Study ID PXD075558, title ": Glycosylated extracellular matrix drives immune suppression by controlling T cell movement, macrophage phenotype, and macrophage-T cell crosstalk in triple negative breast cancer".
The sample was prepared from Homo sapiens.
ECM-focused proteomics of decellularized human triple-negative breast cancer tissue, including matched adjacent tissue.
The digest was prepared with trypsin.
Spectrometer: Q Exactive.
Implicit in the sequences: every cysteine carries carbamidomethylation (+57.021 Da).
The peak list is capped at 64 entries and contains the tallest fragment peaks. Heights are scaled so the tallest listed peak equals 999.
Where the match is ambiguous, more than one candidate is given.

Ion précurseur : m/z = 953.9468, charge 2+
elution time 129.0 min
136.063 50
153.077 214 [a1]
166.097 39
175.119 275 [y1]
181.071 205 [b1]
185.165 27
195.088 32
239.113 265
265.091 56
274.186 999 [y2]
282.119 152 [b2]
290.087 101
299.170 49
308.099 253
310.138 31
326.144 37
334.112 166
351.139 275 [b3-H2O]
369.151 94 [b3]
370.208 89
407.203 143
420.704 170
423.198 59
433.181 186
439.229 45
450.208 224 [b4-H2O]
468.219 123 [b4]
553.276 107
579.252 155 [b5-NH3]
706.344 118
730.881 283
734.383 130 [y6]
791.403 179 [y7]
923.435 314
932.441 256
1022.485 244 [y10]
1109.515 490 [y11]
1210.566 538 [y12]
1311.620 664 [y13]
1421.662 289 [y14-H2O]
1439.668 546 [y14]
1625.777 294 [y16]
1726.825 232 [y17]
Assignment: [+43.0058]-HTSVQTTSSGSGPFTDVR
Est. probability: 90%
Formula: C78H123N25O31 | Error: -1.4 ppm | Matched intensity: 69% | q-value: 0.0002 | Protein match: Fibronectin (FN1, P02751) | Location: 273-290 | Observed mass: 1905.879 Da | Residues the ladder does not order: S9-S11, P13-D16